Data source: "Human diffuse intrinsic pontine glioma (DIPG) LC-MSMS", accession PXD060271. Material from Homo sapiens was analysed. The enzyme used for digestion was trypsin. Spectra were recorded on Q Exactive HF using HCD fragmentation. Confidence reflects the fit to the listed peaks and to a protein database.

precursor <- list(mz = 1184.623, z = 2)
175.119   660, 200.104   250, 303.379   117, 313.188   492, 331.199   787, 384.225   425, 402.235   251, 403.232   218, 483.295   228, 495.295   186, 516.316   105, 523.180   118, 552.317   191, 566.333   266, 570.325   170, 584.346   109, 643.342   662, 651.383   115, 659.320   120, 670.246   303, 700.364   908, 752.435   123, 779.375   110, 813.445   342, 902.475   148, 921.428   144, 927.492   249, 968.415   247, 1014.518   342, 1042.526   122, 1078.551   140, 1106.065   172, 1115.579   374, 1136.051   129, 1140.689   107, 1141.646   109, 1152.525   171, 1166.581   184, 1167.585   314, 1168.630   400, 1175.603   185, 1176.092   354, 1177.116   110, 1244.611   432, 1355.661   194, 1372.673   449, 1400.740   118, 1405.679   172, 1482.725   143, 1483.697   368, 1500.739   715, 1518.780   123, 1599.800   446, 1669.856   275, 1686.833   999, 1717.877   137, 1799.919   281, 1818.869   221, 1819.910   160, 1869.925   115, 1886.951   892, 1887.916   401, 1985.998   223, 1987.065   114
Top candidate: LVSHLTAQLNELKEQMTEQR
Match confidence: good, 90%
PTMs: none
Molecular formula: C100H170N30O34S
Bond coverage: 6 of 19
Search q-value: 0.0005
Species: Homo sapiens
Measured neutral mass: 2367.231 Da
Stretches of unproven order: L1-V2, S3-L5, A7-Q8, N10-Q19
Ions assigned:
175.119   660 y(1), 200.104   250 none, 303.379   117 none, 313.188   492 none, 331.199   787 none, 384.225   425 none, 402.235   251 none, 403.232   218 none, 483.295   228 none, 495.295   186 none, 516.316   105 none, 523.180   118 none, 552.317   191 none, 566.333   266 none, 570.325   170 none, 584.346   109 none, 643.342   662 none, 651.383   115 b(6), 659.320   120 none, 670.246   303 none, 700.364   908 none, 752.435   123 none, 779.375   110 none, 813.445   342 none, 902.475   148 none, 921.428   144 none, 927.492   249 none, 968.415   247 none, 1014.518   342 none, 1042.526   122 none, 1078.551   140 y(18)^2+, 1106.065   172 none, 1115.579   374 none, 1136.051   129 none, 1140.689   107 none, 1141.646   109 none, 1152.525   171 none, 1166.581   184 none, 1167.585   314 none, 1168.630   400 none, 1175.603   185 precursor-18^2+, 1176.092   354 precursor-17^2+, 1177.116   110 none, 1244.611   432 none, 1355.661   194 none, 1372.673   449 none, 1400.740   118 none, 1405.679   172 y(11), 1482.725   143 none, 1483.697   368 none, 1500.739   715 y(12)-18, 1518.780   123 y(12), 1599.800   446 none, 1669.856   275 none, 1686.833   999 none, 1717.877   137 y(14), 1799.919   281 none, 1818.869   221 y(15), 1819.910   160 none, 1869.925   115 none, 1886.951   892 none, 1887.916   401 none, 1985.998   223 none, 1987.065   114 none